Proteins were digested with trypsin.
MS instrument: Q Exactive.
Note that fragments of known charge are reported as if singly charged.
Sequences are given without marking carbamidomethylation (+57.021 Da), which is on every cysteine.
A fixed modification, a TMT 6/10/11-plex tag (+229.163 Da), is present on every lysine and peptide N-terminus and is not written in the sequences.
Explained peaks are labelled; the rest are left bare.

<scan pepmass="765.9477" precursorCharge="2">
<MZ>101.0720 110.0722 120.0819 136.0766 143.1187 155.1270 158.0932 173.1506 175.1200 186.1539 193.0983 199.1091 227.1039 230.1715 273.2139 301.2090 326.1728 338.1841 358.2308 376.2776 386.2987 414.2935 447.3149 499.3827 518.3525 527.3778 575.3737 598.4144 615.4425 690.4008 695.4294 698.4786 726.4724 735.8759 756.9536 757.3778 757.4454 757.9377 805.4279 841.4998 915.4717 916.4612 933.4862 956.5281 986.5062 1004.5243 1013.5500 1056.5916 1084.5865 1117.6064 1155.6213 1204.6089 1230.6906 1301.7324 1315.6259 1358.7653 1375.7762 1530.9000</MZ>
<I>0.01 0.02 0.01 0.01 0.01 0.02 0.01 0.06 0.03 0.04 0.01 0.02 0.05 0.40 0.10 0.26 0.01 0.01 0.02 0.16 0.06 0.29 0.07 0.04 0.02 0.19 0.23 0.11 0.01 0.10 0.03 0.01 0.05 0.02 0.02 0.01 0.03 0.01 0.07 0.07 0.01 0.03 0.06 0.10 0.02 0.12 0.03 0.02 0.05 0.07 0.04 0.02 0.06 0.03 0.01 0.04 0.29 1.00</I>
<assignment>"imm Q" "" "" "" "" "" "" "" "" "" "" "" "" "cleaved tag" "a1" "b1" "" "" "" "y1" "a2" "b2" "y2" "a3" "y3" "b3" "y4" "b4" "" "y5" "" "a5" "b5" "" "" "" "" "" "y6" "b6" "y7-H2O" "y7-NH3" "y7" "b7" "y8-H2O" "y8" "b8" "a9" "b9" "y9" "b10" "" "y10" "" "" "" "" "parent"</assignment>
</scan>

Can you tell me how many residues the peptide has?
Length: 11 residues.

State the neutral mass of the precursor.
Subtract 1.00728 from the m/z and multiply the result by 2: 1529.881 Da.

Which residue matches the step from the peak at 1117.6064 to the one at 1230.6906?
That is a gap of 113.0842, so it matches leucine or isoleucine (L/I) (residue mass 113.0841).

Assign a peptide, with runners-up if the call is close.
ALLAQDDGAAK
Certainty: secure, 99%

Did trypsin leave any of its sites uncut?
None present.

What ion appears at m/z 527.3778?
At m/z 527.3778: b3, corresponding to the first 3 residues (ALL), charge 1+.

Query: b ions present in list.
b1, b2, b3, b4, b5, b6, b7, b8, b9 and b10.